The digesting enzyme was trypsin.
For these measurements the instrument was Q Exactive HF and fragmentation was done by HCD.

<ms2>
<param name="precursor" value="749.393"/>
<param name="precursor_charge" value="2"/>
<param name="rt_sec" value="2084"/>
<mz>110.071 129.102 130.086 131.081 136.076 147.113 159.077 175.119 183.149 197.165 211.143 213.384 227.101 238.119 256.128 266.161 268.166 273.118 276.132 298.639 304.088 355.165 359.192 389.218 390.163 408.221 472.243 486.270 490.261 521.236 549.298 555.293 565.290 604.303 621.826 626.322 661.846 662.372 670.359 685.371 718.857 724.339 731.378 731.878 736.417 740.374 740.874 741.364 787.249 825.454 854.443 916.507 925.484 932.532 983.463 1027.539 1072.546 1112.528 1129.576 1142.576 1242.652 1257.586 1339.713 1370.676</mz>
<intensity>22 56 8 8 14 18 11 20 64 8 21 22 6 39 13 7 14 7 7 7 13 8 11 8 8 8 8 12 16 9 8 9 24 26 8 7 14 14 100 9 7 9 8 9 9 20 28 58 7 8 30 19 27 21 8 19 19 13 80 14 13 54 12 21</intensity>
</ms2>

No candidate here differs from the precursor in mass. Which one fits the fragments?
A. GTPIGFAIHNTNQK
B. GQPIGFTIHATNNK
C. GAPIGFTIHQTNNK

GTPIGFAIHNTNQK, choice A. b and y ions matched in the spectrum: 17 for A, 1 for B and 5 for C.

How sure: secure
What each peak is: 110.071 (immonium H) | 129.102 (y(1)-H2O) | 130.086 (y(1)-NH3) | 131.081 (a(2)) | 147.113 (y(1)) | 159.077 (b(2)) | 183.149 (PI-CO internal) | 211.143 (PI internal) | 238.119 (b(3)-H2O) | 256.128 (b(3)) | 268.166 (PIG internal) | 276.132 (GFA internal) | 389.218 (y(3)) | 408.221 (b(5)-H2O) | 472.243 (y(4)-H2O) | 486.270 (PIGFA internal) | 490.261 (y(4)) | 555.293 (b(11)^2+) | 565.290 (y(10)^2+) | 604.303 (y(5)) | 621.826 (y(11)^2+) | 626.322 (b(7)-H2O) | 661.846 (y(12)-NH3^2+) | 670.359 (y(12)^2+) | 724.339 (y(6)-NH3) | 740.874 (precursor-NH3^2+) | 741.364 (y(6)) | 854.443 (y(7)) | 925.484 (y(8)) | 1072.546 (y(9)) | 1112.528 (y(10)-NH3) | 1129.576 (y(10)) | 1242.652 (y(11)) | 1339.713 (y(12))